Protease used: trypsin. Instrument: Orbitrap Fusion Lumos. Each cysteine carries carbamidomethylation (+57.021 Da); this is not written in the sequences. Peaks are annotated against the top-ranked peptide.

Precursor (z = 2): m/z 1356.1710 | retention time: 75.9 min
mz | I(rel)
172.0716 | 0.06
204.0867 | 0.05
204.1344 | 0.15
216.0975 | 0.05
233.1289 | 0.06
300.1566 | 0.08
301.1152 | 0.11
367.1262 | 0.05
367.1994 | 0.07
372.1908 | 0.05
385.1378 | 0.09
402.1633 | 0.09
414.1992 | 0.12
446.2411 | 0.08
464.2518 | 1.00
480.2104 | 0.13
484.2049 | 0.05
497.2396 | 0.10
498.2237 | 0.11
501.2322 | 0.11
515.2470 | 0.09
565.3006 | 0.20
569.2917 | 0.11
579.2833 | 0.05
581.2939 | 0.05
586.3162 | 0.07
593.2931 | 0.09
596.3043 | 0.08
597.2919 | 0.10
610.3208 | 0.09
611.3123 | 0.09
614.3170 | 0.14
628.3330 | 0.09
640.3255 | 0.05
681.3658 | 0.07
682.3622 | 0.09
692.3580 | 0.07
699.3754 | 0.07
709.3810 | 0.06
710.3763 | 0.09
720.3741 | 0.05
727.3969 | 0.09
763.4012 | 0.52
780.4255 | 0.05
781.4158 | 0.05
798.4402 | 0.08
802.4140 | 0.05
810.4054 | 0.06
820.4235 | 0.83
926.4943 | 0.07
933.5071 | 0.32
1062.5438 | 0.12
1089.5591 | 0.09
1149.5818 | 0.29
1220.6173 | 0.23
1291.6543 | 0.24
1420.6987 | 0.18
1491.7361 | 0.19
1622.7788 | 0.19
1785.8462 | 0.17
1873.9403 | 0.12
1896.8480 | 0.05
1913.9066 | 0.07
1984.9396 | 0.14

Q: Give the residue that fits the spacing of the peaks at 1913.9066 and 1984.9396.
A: The spacing comes out at 71.0330. That corresponds to alanine (A), residue mass 71.0371.

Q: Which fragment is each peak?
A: y2 204.13, y3 367.20, y4 464.25, y5 565.30, y7 763.40, y8 820.42, y9 933.51, y10 1062.54, y11 1149.58, y16 1622.78, y17 1785.85, y18 1913.91, y19 1984.94, b4 372.19, b5 501.23, b6 614.32, b7 727.40, b8 798.44, b9 926.49, b10 1089.56, b12 1291.65, b14 1491.74, y4-H2O 446.24, y8-H2O 802.41, b5-NH3 484.20, b6-H2O 596.30, b6-NH3 597.29, b7-NH3 710.38, b8-H2O 780.43, b8-NH3 781.42, internal NG 172.07, internal TN 216.10, internal GEL 300.16, internal NGE 301.12, internal TNGE 402.16, internal NGEL 414.20

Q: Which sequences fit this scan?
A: VTNGELLAQYMAEAASELGPTTPYGK [confident, 99%]

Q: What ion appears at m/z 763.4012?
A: The peak at m/z 763.4012 is the ion y7, which here means the last 7 residues (PTTPYGK), charge 1+.

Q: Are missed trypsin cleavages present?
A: It has none.

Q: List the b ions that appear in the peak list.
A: b4, b5, b6, b7, b8, b9, b10, b12 and b14.

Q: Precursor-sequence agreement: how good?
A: The error is +4.2 ppm relative to the theoretical m/z of 1356.1653.